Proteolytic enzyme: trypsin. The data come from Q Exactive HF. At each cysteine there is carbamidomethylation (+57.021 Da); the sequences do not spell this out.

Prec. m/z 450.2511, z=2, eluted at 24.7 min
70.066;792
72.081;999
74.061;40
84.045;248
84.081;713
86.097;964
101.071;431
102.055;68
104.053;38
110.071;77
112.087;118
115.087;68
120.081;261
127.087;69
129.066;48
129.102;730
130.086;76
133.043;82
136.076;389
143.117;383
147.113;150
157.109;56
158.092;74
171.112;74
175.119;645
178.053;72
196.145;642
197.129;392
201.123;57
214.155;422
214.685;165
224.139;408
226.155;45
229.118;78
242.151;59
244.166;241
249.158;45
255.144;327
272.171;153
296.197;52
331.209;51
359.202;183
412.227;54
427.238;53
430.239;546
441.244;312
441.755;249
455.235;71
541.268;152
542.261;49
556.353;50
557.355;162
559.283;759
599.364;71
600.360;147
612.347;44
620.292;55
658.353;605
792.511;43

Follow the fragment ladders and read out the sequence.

A neutral mass of 898.488 Da follows from the precursor at m/z 450.2511 with charge 2+.

Starting from water plus a proton (19.018), the y series reads from the C-terminus:
y1 175.119: +156.101 = R
y2 272.171: +97.052 = P
y3 359.202: +87.031 = S
y4 430.239: +71.037 = A
y5 559.283: +129.044 = E
y6 658.353: +99.070 = V
Whole peptide (MH+) minus the last y ion: 241.14 = possibly L/I + Q

From these steps alone: [gap 241.14]VEASPR.

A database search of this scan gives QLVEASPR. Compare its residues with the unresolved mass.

- QL: calculated 241.143, observed 241.14
The peptide's calculated mass is 898.487 Da.

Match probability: 99%
Labelled peaks: 72.081 (imm(V)), 86.097 (imm(L/I)), 70.066 (imm(P)), 559.283 (y5), 175.119 (y1), 658.353 (y6), 430.239 (y4), 101.071 (a1), 214.155 (a2), 224.139 (b2-H2O), 255.144 (y2-NH3), 441.244 (prec-H2O^2+), 84.045 (imm(E-H2O)), 359.202 (y3), 272.171 (y2), 541.268 (y5-H2O), 112.087 (imm(R-NH3)), 229.118 (internal VE), 158.092 (y1-NH3), 102.055 (imm(E)), 242.151 (b2), 201.123 (internal VE-CO), 157.109 (y1-H2O), 412.227 (y4-H2O), 542.261 (y5-NH3)